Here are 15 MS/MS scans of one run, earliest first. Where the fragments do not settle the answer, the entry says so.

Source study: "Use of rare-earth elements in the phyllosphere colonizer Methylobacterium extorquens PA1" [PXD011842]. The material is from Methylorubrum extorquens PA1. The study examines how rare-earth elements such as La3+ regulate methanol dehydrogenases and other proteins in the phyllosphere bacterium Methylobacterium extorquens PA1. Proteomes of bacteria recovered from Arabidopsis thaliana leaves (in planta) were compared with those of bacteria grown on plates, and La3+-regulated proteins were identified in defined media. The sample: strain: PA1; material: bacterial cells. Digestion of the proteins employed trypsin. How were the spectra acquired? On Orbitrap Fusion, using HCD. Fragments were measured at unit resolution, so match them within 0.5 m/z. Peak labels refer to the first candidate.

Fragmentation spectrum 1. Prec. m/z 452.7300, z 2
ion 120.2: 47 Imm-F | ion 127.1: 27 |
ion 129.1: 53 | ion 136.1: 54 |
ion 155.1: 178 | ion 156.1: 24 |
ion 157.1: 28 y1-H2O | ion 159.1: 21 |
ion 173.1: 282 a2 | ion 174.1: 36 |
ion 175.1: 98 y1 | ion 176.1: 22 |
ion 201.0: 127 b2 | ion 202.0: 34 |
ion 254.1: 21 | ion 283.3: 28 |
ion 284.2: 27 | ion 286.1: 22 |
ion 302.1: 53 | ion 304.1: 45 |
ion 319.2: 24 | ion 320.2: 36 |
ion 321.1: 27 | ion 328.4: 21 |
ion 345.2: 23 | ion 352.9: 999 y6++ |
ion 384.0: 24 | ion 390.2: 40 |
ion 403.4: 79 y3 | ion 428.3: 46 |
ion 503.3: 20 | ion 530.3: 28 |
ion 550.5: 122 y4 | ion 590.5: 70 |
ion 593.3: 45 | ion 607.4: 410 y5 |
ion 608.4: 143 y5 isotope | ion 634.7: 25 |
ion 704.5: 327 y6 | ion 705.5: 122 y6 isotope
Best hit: AEPGFVER (confidence 0.98)
Calculated mass: 903.4450 Da; Explained intensity: 72%; Residues whose order the peaks leave open: A1-E2, V6-E7

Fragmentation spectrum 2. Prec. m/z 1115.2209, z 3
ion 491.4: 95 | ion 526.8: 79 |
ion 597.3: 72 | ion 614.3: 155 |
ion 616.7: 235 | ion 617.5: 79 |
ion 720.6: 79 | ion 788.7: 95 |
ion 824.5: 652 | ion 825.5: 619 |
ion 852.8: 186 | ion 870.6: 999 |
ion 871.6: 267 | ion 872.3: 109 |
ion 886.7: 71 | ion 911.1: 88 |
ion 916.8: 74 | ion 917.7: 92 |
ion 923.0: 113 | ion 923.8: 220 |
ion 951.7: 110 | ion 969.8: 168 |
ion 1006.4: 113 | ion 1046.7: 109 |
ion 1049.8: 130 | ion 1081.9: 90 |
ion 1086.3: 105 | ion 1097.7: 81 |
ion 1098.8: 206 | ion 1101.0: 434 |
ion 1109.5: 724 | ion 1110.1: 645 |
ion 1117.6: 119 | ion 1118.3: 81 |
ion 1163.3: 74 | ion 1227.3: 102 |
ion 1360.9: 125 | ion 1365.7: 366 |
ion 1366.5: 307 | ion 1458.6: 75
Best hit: no confident match

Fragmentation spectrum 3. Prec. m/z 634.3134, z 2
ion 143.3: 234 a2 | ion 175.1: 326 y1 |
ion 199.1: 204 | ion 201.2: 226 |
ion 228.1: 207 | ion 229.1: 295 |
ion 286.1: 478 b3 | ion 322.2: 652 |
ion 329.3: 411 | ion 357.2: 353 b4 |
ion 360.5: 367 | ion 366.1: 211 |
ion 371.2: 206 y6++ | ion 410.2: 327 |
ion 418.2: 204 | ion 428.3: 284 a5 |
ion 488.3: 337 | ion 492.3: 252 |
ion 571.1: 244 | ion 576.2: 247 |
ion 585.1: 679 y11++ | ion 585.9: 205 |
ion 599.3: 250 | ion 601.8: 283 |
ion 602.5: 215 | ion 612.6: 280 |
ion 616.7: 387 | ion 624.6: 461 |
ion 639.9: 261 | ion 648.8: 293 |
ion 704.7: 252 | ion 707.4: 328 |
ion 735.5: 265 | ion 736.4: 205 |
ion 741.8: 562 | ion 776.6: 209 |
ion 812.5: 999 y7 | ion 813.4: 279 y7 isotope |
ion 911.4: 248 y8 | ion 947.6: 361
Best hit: VADAVAGHWADR (confidence 0.80)

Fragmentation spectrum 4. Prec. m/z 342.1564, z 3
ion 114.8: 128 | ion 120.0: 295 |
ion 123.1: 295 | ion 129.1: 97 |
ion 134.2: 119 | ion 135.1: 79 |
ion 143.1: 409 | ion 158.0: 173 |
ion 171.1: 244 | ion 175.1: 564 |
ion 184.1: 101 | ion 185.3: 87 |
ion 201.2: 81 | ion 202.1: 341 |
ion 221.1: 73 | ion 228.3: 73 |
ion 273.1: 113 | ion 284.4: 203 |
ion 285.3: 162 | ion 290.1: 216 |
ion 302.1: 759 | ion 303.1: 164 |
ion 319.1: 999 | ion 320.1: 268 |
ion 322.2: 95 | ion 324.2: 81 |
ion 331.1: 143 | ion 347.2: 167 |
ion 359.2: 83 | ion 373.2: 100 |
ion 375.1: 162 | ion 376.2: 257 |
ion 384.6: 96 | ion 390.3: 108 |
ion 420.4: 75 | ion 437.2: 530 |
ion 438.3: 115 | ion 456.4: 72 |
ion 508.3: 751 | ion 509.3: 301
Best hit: unknown

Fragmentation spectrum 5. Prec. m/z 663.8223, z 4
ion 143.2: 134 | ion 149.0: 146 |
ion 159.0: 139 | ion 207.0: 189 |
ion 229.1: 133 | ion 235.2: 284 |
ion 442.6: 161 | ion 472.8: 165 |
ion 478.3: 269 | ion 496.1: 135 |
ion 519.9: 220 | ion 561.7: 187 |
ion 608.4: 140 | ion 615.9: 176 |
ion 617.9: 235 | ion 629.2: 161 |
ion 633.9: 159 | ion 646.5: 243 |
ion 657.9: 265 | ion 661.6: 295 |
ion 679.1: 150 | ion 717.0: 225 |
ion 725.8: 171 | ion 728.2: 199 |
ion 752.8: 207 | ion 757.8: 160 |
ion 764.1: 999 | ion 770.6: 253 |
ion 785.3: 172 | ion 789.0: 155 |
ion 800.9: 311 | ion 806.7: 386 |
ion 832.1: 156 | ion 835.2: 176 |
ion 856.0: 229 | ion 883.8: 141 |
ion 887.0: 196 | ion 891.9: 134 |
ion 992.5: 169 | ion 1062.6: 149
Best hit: unassigned

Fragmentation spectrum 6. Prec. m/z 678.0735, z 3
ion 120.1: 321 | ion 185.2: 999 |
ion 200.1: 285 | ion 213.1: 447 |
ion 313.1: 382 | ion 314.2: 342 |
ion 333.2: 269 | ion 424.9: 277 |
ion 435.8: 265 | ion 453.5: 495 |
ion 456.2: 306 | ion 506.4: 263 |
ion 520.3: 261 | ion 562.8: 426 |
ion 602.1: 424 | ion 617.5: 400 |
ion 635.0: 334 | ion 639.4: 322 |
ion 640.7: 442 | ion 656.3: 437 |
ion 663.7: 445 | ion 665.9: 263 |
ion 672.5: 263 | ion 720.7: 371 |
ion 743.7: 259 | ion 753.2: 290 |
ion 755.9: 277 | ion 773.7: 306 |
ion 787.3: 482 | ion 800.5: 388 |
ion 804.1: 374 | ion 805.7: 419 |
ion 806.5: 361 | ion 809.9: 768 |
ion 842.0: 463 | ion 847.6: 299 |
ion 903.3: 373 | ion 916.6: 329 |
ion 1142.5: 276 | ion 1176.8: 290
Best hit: none found

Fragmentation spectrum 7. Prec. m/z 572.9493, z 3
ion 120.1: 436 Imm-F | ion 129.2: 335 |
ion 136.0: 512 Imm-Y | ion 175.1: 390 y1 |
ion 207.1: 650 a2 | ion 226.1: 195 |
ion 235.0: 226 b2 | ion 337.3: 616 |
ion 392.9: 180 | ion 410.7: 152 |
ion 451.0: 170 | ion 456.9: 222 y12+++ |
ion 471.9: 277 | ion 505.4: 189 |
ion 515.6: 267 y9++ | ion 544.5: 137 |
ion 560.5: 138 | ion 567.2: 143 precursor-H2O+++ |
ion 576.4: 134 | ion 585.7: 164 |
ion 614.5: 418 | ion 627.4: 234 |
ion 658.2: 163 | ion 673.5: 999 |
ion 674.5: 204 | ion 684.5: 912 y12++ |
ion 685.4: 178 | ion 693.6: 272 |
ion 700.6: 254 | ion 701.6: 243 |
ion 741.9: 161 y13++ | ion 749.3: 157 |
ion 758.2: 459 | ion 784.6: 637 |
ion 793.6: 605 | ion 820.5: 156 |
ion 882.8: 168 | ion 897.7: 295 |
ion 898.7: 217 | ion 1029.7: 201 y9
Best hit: AYDPQIFHLDAEAAR (confidence 0.45)

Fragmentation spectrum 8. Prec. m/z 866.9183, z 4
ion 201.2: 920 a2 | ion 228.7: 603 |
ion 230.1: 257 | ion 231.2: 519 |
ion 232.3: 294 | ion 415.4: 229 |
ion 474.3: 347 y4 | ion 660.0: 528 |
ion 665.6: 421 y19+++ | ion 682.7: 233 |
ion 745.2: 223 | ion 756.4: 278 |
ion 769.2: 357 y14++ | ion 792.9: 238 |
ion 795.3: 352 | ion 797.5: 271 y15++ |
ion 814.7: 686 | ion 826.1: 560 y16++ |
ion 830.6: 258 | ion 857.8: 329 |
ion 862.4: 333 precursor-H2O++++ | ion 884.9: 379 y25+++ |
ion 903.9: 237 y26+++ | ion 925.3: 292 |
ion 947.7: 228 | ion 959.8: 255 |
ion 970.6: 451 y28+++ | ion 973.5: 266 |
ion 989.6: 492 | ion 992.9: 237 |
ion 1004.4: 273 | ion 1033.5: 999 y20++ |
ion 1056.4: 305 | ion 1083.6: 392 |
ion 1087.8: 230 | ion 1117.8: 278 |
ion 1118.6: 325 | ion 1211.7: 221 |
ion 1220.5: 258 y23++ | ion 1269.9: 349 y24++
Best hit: DIAGEAAEGLVC[Carbamidomethyl]DVANDNGGGQVVLSGHREAVER (confidence 0.90)
Calculated mass: 3463.6386 Da; Explained intensity: 40%; From protein: Malonyl CoA-acyl carrier protein transacylase (fabD, A0AAX3WK24); Position in protein: 148-181; Species: Methylorubrum extorquens; Residues whose order the peaks leave open: D1-A6, A7-E8, C12-V14, N16-N18, G21-E30, A31-R34

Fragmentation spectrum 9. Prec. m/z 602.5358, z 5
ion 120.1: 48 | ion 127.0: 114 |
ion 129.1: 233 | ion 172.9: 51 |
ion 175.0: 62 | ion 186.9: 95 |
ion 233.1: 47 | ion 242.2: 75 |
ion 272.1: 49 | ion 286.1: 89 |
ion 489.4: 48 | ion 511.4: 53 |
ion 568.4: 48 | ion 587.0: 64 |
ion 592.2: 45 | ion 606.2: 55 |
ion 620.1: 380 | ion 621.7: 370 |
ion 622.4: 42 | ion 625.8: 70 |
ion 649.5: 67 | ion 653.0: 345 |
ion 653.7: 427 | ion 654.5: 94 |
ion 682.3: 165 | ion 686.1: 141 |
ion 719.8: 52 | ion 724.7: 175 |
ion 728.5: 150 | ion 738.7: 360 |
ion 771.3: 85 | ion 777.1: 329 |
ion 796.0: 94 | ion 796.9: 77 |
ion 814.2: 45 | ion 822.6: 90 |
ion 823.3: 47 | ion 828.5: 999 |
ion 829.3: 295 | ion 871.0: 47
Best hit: no reliable match

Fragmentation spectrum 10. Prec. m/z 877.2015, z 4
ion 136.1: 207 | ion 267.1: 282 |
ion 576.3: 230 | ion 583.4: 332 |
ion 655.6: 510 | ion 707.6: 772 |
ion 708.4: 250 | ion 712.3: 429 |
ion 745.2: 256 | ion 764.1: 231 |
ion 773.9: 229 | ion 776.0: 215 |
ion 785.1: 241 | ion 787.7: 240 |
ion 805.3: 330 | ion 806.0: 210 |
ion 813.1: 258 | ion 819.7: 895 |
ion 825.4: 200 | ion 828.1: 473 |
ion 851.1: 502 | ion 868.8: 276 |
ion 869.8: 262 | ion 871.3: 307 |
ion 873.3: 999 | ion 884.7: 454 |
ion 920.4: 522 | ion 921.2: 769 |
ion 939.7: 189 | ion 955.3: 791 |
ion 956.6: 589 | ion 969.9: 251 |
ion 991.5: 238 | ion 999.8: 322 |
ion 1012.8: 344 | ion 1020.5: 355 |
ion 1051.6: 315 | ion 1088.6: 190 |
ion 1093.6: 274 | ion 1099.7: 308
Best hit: no reliable match

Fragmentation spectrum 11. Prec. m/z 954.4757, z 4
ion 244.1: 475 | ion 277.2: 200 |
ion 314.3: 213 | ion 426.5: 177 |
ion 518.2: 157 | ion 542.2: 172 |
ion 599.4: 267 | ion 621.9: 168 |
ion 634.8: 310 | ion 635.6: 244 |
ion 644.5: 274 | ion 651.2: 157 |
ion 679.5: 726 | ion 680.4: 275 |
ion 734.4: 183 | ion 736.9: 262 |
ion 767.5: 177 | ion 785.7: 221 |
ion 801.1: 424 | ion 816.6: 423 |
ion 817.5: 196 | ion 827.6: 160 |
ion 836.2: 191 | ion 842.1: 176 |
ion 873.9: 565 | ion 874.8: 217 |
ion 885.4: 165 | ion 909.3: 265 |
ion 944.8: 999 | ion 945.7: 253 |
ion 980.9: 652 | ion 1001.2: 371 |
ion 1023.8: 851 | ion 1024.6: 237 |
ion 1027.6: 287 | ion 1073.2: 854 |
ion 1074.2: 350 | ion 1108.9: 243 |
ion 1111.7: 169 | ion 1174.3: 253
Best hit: unknown

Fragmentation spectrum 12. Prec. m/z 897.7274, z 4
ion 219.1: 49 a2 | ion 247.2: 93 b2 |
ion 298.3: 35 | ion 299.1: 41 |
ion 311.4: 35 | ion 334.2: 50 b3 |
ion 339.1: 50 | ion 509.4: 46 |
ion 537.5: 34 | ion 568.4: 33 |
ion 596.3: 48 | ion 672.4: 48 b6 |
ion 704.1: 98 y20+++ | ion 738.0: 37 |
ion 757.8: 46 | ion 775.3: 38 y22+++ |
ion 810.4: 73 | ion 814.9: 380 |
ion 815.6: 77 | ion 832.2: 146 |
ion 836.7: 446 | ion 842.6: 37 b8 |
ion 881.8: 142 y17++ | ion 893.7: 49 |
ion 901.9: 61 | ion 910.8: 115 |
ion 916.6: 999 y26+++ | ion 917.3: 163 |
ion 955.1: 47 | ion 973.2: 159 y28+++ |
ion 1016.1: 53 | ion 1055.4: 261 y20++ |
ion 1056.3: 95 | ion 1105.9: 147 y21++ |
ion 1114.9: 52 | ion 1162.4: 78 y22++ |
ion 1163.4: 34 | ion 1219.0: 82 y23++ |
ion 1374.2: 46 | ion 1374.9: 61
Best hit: FVSPLQGIPNVILTPHIGGSTEEAQDRIGSEVAR (confidence 0.90)
Calculated mass: 3586.8744 Da; Explained intensity: 50%; Residues whose order the peaks leave open: F1-V2, P4-Q6, G7-I8, P9-V11, P15-I17, G18-R34

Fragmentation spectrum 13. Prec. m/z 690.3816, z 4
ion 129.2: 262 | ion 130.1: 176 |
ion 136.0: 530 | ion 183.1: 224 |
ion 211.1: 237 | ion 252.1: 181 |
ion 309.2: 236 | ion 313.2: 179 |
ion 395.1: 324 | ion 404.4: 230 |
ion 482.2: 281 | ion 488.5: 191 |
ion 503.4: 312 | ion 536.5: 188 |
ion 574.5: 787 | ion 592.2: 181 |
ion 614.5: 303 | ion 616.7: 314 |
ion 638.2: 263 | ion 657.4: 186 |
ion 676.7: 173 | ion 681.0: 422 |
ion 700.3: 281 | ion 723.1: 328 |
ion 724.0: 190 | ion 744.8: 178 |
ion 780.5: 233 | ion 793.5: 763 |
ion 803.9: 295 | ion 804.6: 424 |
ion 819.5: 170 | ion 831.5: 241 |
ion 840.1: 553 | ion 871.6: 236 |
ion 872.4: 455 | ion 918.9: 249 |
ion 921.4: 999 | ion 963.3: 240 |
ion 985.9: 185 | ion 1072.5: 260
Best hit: unknown

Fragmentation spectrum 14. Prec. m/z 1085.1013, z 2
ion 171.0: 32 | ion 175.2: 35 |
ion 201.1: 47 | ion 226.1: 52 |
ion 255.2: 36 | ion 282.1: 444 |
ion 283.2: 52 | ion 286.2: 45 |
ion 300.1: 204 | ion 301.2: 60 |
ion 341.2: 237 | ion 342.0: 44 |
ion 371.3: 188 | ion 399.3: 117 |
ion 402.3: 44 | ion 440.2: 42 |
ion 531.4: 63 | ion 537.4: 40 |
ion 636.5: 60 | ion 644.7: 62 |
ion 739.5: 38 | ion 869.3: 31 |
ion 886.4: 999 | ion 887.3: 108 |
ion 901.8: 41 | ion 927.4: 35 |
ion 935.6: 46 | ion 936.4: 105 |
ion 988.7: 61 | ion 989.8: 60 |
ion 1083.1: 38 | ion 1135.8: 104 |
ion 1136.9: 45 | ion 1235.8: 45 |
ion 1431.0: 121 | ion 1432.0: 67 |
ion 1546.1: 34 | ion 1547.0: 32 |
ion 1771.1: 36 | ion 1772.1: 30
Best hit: no confident match

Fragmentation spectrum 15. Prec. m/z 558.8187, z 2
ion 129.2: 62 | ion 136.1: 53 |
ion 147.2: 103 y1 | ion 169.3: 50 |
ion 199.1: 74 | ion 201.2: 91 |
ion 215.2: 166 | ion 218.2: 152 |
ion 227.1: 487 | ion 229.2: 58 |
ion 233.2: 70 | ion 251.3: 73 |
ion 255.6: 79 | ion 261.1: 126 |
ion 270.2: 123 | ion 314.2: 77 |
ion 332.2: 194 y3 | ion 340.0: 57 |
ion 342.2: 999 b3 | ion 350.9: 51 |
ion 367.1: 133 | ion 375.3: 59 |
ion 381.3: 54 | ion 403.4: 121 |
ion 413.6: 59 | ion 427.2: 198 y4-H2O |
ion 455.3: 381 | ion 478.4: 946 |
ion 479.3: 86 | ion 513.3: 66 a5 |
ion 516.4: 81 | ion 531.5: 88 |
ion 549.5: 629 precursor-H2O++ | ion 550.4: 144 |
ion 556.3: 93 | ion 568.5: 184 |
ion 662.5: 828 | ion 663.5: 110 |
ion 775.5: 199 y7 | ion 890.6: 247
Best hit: RQGAQMLKGK (confidence 0.30)